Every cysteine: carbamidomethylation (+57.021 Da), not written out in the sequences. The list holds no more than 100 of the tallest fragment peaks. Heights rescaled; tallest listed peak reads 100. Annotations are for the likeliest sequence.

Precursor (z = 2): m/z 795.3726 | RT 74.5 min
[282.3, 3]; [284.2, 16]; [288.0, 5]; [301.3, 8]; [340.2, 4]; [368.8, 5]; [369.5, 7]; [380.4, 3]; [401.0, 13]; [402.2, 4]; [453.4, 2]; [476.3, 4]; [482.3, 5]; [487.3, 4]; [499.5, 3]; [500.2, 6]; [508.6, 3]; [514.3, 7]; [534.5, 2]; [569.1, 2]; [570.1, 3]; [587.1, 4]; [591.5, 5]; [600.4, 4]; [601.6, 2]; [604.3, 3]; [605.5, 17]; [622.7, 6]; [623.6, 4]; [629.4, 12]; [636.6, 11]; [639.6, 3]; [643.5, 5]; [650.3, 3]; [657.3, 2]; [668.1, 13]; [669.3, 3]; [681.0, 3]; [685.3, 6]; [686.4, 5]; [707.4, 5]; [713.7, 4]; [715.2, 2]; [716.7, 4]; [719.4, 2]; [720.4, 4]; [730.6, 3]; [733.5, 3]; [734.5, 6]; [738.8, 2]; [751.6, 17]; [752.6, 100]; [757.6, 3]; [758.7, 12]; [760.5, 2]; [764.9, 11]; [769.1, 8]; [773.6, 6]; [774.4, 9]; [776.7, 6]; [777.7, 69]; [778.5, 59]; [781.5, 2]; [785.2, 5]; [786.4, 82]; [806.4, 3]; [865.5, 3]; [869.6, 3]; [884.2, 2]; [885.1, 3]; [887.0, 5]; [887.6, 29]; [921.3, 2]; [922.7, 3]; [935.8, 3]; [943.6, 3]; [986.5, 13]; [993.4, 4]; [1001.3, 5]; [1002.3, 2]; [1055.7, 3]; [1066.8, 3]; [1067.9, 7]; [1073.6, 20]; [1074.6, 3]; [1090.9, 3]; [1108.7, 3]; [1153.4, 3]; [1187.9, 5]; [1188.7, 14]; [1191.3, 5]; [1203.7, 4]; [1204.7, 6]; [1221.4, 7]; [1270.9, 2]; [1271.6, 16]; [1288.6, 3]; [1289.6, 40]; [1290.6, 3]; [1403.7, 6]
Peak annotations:
y2	282.3
y4	482.3
y5	629.4
y6	758.7
y7	887.6
y8	986.5
y9	1073.6
y10	1188.7
y11	1289.6
y12	1403.7
b2	301.3
b5	604.3
y9-H2O	1055.7
y11-H2O	1271.6
y11-H2O²⁺	636.6
b2-NH3	284.2
b4-NH3	500.2
b6-H2O	685.3
b10-H2O	1203.7
parent-H2O²⁺	786.4
y9+i	1074.6
Candidate: WNTDSVEEFLSEK(+6) (high)
Molecular formula: C64[13C]6H102N16O26
Precursor mass error: -2.9 ppm
Share of listed intensity explained: 35%
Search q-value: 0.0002
From protein: Selenoprotein F (Selenof, Q9ERR7)
Protein positions: 146-158

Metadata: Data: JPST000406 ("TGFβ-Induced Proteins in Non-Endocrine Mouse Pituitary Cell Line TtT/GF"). The sample was taken from Mus musculus. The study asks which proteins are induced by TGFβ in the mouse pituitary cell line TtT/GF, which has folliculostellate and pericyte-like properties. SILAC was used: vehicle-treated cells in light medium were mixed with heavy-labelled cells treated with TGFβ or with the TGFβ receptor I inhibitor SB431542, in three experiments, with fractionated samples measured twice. Experimental condition: strain: TtT/GF; material: cultured cells; silac mix: vehicle (light) and TGFβ (heavy); fraction: fraction 2. The enzyme used for digestion was trypsin. Acquired on LTQ Orbitrap. The fragment scans are low resolution (about ±0.5 m/z).